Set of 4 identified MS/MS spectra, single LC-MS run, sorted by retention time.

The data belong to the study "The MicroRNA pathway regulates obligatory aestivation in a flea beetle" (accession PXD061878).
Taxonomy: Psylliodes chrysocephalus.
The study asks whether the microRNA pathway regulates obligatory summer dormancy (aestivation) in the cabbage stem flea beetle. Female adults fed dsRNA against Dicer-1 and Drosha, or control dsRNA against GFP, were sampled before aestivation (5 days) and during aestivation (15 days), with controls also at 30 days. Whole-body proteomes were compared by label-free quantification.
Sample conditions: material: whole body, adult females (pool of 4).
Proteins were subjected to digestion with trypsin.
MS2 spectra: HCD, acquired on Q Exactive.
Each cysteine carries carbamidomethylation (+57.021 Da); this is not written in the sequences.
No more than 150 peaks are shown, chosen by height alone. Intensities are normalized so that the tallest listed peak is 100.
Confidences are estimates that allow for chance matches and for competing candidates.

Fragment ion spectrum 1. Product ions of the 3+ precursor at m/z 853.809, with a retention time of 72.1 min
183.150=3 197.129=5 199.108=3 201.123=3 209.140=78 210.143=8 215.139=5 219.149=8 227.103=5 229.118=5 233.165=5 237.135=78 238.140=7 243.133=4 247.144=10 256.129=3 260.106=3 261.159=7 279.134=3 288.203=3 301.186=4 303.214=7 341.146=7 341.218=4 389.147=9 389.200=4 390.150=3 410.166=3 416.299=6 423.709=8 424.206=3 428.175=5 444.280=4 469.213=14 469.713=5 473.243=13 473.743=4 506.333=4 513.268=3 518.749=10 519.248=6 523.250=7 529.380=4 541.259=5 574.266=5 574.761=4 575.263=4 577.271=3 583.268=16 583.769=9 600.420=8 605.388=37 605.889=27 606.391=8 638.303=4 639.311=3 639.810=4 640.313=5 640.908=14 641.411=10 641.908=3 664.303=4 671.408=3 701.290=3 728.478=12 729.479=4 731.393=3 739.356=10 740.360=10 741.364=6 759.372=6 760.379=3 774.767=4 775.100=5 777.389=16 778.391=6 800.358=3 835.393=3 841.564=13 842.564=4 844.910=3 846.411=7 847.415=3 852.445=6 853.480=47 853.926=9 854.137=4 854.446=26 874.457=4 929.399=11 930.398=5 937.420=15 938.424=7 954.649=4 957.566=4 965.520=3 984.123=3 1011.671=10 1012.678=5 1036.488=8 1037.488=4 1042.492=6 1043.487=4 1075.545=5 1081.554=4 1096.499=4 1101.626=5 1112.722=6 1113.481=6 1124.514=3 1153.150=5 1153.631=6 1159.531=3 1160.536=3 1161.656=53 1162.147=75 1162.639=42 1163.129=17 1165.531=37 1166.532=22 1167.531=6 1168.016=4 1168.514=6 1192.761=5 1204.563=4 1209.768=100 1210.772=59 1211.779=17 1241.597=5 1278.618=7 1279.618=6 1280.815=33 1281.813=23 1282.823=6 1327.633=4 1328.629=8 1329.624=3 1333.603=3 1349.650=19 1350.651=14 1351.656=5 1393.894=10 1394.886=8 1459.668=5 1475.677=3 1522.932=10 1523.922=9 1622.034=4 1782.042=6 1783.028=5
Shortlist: {"HVPENSICVEIAPTGLLQAILKR selected as M+1": "99%"}
Elemental formula: C113H192N32O33S
Bonds covered: 18 of 22
Neutral mass: 2558.405 Da (M+1 peak)
Stretches of unproven order: H1-V2, P3-N5, K22-R23
Fragment assignments:
* 197.129 = int. VP
* 199.108 = int. PT
* 201.123 = int. SI
* 209.140 = a2
* 210.143 = a2 isotope
* 215.139 = int. EI-CO
* 227.103 = int. PE
* 229.118 = int. VE
* 237.135 = b2
* 238.140 = b2 isotope
* 243.133 = int. EI
* 256.129 = int. PTG
* 260.106 = int. CV
* 303.214 = y2
* 341.146 = int. PEN
* 389.147 = int. CVE
* 389.200 = b7++
* 390.150 = int. CVE isotope
* 416.299 = y3
* 428.175 = int. PENS
* 469.213 = b8++
* 469.713 = b8++ isotope
* 506.333 = y9++
* 518.749 = b9++
* 519.248 = b9++ isotope
* 529.380 = y4
* 541.259 = int. PENSI
* 574.266 = b10-H2O++
* 574.761 = b10-NH3++
* 575.263 = b10-NH3++ isotope
* 577.271 = b5
* 583.268 = b10++
* 583.769 = b10++ isotope
* 600.420 = y5
* 605.388 = y11++
* 605.889 = y11++ isotope
* 606.391 = y11++ 2nd isotope
* 639.810 = b11++
* 640.313 = b11++ isotope
* 640.908 = y12++
* 641.411 = y12++ isotope
* 641.908 = y12++ 2nd isotope
* 664.303 = b6
* 701.290 = int. PENSIC
* 728.478 = y6
* 729.479 = y6 isotope
* 759.372 = b7-H2O
* 760.379 = b7-H2O isotope
* 774.767 = y21+++
* 775.100 = y21+++ isotope
* 777.389 = b7
* 778.391 = b7 isotope
* 841.564 = y7
* 842.564 = y7 isotope
* 853.480 = precursor+++
* 937.420 = b8
* 938.424 = b8 isotope
* 954.649 = y8
* 1011.671 = y9
* 1012.678 = y9 isotope
* 1036.488 = b9
* 1037.488 = b9 isotope
* 1112.722 = y10
* 1161.656 = y21++
* 1165.531 = b10
* 1166.532 = b10 isotope
* 1167.531 = b10 2nd isotope
* 1209.768 = y11
* 1210.772 = y11 isotope
* 1211.779 = y11 2nd isotope
* 1278.618 = b11
* 1279.618 = b11 isotope
* 1280.815 = y12
* 1281.813 = y12 isotope
* 1282.823 = y12 2nd isotope
* 1349.650 = b12
* 1350.651 = b12 isotope
* 1351.656 = b12 2nd isotope
* 1393.894 = y13
* 1394.886 = y13 isotope
* 1522.932 = y14
* 1782.042 = y16

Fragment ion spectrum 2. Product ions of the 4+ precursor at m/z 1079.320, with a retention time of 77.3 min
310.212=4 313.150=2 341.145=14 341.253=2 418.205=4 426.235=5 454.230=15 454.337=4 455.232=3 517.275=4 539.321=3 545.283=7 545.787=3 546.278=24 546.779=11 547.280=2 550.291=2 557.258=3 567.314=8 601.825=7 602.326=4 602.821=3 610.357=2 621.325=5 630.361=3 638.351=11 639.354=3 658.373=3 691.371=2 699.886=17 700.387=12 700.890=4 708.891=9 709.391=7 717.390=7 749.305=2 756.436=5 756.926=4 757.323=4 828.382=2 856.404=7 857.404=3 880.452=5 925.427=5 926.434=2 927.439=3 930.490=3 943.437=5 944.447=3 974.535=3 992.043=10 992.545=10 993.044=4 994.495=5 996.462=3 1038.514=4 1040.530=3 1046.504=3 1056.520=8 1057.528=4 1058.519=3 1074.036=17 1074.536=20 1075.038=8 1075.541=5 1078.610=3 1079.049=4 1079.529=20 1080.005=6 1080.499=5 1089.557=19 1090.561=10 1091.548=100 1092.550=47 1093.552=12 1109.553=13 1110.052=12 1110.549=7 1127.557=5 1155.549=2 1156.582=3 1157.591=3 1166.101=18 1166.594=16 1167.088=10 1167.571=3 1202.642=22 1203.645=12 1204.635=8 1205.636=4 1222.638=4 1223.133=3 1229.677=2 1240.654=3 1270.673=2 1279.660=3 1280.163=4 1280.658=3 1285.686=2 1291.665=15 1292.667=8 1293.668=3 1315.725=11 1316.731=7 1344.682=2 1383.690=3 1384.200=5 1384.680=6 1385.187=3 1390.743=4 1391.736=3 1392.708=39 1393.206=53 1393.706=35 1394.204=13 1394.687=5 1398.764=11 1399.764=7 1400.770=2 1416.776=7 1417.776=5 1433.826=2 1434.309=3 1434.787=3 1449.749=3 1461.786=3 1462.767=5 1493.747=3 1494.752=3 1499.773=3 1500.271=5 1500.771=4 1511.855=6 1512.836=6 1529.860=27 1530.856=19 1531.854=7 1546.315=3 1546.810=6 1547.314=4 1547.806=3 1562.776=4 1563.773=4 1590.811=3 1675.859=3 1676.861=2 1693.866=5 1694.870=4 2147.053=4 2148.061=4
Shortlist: {"KLVINENYDIITLPENILAPTDDKEAVSIPNYSLVENR selected as M+1": "99%"}
Elemental formula: C192H310N48O64
Bonds covered: 23 of 37
Neutral mass: 4313.251 Da (M+1 peak)
Stretches of unproven order: K1-V3, N5-Y8, P14-E15, P20-K24, E25-A26, S28-I29, E36-R38
Fragment assignments:
* 341.145 = int. PEN
* 341.253 = b3
* 418.205 = y3
* 454.230 = int. LPEN
* 454.337 = b4
* 455.232 = int. LPEN isotope
* 517.275 = y4
* 545.283 = b9++
* 545.787 = b9++ isotope
* 546.278 = y9++
* 546.779 = y9++ isotope
* 547.280 = y9++ 2nd isotope
* 557.258 = int. PTDDK
* 567.314 = int. PENIL
* 601.825 = b10++
* 602.326 = b10++ isotope
* 630.361 = y5
* 638.351 = int. PENILA
* 639.354 = int. PENILA isotope
* 658.373 = b11++
* 699.886 = b12-H2O++
* 700.387 = b12-H2O++ isotope
* 700.890 = b12-H2O++ 2nd isotope
* 708.891 = b12++
* 709.391 = b12++ isotope
* 717.390 = y6
* 756.926 = b13-NH3++
* 880.452 = y7
* 974.535 = b8
* 992.043 = b17++
* 992.545 = b17++ isotope
* 993.044 = b17++ 2nd isotope
* 994.495 = y8
* 1074.036 = y19++
* 1074.536 = y19++ isotope
* 1075.038 = y19++ 2nd isotope
* 1075.541 = y19++ 3rd isotope
* 1089.557 = b9
* 1090.561 = b9 isotope
* 1091.548 = y9
* 1092.550 = y9 isotope
* 1093.552 = y9 2nd isotope
* 1109.553 = y20++
* 1110.052 = y20++ isotope
* 1110.549 = y20++ 2nd isotope
* 1166.101 = y21++
* 1166.594 = y21++ isotope
* 1167.088 = y21++ 2nd isotope
* 1202.642 = b10
* 1203.645 = b10 isotope
* 1222.638 = y22++
* 1223.133 = y22++ isotope
* 1279.660 = y23++
* 1280.163 = y23++ isotope
* 1280.658 = y23++ 2nd isotope
* 1291.665 = y11
* 1292.667 = y11 isotope
* 1293.668 = y11 2nd isotope
* 1315.725 = b11
* 1316.731 = b11 isotope
* 1383.690 = y25-H2O++
* 1384.200 = y25-H2O++ isotope
* 1390.743 = y12
* 1391.736 = y12 isotope
* 1392.708 = y25++
* 1393.206 = y25++ isotope
* 1393.706 = y25++ 2nd isotope
* 1394.204 = y25++ 3rd isotope
* 1398.764 = b12-H2O
* 1399.764 = b12-H2O isotope
* 1400.770 = b12-H2O 2nd isotope
* 1416.776 = b12
* 1417.776 = b12 isotope
* 1499.773 = y27++
* 1500.271 = y27++ isotope
* 1500.771 = y27++ 2nd isotope
* 1511.855 = b13-H2O
* 1512.836 = b13-NH3
* 1529.860 = b13
* 1530.856 = b13 isotope
* 1531.854 = b13 2nd isotope
* 1546.315 = b28-H2O++
* 1546.810 = b28-H2O++ isotope
* 1547.314 = b28-H2O++ 2nd isotope
* 1547.806 = b28-H2O++ 3rd isotope
* 1590.811 = y14
* 2147.053 = y19
* 2148.061 = y19 isotope

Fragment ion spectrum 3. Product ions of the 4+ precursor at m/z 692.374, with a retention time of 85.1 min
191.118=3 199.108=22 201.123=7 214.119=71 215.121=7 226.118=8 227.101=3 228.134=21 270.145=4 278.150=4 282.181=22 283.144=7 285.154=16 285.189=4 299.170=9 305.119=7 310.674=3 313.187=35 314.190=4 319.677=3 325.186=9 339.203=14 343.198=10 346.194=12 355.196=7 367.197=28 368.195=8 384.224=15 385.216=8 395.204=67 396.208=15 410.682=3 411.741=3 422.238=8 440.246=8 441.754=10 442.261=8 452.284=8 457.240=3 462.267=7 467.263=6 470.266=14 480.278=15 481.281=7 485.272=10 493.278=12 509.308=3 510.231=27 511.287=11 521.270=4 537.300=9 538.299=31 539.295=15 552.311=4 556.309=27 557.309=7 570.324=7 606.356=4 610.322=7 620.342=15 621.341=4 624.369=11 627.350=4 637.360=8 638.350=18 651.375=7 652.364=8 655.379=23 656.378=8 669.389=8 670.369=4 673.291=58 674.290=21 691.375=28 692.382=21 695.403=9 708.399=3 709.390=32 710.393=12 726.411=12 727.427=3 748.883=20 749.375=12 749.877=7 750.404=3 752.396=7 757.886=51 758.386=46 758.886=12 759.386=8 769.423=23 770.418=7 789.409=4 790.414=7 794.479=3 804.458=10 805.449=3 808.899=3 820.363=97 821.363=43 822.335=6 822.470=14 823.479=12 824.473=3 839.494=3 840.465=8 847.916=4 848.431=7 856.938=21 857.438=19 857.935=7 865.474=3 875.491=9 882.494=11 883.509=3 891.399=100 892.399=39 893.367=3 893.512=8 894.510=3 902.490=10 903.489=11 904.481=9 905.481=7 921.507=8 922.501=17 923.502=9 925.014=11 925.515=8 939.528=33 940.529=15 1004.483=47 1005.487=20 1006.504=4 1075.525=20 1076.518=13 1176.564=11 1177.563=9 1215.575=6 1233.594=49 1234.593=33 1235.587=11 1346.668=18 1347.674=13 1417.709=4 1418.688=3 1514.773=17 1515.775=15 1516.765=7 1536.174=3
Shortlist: {"NVVATAVNLGIPTPALGTALAFYDGYR selected as M+2": "99%"}
Elemental formula: C127H198N32O37
Bonds covered: 21 of 26
Neutral mass: 2765.467 Da (M+2 peak)
Stretches of unproven order: N1-V2, L9-G10, P12-T13, G25-R27
Fragment assignments:
* 199.108 = int. PT
* 214.119 = b2
* 215.121 = b2 isotope
* 228.134 = int. NL
* 270.145 = int. TPA
* 282.181 = int. PAL
* 285.154 = int. AVN
* 285.189 = a3
* 313.187 = b3
* 314.190 = b3 isotope
* 339.203 = int. PALG
* 343.198 = int. VATA
* 367.197 = b4-NH3
* 384.224 = b4
* 395.204 = y3
* 396.208 = y3 isotope
* 410.682 = y6++
* 467.263 = b5-H2O
* 480.278 = int. PTPAL
* 481.281 = int. PTPAL isotope
* 485.272 = b5
* 510.231 = y4
* 511.287 = int. PALGTA
* 537.300 = int. PTPALG
* 538.299 = b6-H2O
* 556.309 = b6
* 557.309 = b6 isotope
* 637.360 = b7-H2O
* 638.350 = b7-NH3
* 655.379 = b7
* 656.378 = b7 isotope
* 673.291 = y5
* 674.290 = y5 isotope
* 748.883 = y14-H2O++
* 749.375 = y14-NH3++
* 749.877 = y14-NH3++ isotope
* 752.396 = b8-NH3
* 757.886 = y14++
* 758.386 = y14++ isotope
* 758.886 = y14++ 2nd isotope
* 759.386 = y14++ 3rd isotope
* 769.423 = b8
* 820.363 = y6
* 821.363 = y6 isotope
* 856.938 = y16++
* 857.438 = y16++ isotope
* 857.935 = y16++ 2nd isotope
* 865.474 = b9-NH3
* 891.399 = y7
* 892.399 = y7 isotope
* 921.507 = b10-H2O
* 922.501 = b10-NH3
* 923.502 = b10-NH3 isotope
* 939.528 = b10
* 940.529 = b10 isotope
* 1004.483 = y8
* 1005.487 = y8 isotope
* 1075.525 = y9
* 1176.564 = y10
* 1177.563 = y10 isotope
* 1215.575 = y11-H2O
* 1233.594 = y11
* 1234.593 = y11 isotope
* 1235.587 = y11 2nd isotope
* 1346.668 = y12
* 1347.674 = y12 isotope
* 1417.709 = y13
* 1514.773 = y14
* 1515.775 = y14 isotope

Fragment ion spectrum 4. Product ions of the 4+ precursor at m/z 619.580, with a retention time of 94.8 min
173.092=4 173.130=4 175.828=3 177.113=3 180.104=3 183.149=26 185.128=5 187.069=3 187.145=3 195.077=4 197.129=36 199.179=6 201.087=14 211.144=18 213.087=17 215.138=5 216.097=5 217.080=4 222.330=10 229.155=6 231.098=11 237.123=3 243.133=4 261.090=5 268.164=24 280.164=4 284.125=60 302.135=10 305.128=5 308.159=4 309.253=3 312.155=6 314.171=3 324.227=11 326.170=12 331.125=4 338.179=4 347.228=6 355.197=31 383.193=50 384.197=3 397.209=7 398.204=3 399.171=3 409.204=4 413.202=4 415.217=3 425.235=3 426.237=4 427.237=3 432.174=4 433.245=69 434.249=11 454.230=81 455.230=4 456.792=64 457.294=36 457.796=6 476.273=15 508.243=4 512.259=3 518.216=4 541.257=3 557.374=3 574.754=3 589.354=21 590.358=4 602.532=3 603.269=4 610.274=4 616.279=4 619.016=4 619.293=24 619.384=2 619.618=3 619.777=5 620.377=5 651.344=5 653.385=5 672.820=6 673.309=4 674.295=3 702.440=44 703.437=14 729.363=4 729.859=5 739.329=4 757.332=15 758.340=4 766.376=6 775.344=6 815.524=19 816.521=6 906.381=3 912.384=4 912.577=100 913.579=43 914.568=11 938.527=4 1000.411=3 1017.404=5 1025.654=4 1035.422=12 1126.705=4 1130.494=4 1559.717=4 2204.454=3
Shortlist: {"ETLSQDTMELAETIPLLIESIK selected as M+1": "99%"}
Elemental formula: C108H184N24O39S
Bonds covered: 13 of 21
Neutral mass: 2474.291 Da (M+1 peak)
Stretches of unproven order: E1-T2, L3-D6, L10-E12, S20-K22
Fragment assignments:
* 213.087 = b2-H2O
* 231.098 = b2
* 284.125 = int. AET-H2O
* 302.135 = int. AET
* 314.171 = int. ELA
* 324.227 = int. IPL
* 326.170 = b3-H2O
* 331.125 = int. SQD
* 347.228 = y3
* 413.202 = b4-H2O
* 415.217 = int. LAET
* 432.174 = int. SQDT
* 456.792 = y8++
* 457.294 = y8++ isotope
* 457.796 = y8++ 2nd isotope
* 476.273 = y4
* 541.257 = b5-H2O
* 589.354 = y5
* 590.358 = y5 isotope
* 653.385 = int. PLLIES
* 674.295 = b6
* 702.440 = y6
* 703.437 = y6 isotope
* 757.332 = b7-H2O
* 758.340 = b7-H2O isotope
* 775.344 = b7
* 815.524 = y7
* 816.521 = y7 isotope
* 906.381 = b8
* 912.577 = y8
* 913.579 = y8 isotope
* 1017.404 = b9-H2O
* 1025.654 = y9
* 1035.422 = b9
* 1126.705 = y10
* 1130.494 = b10-H2O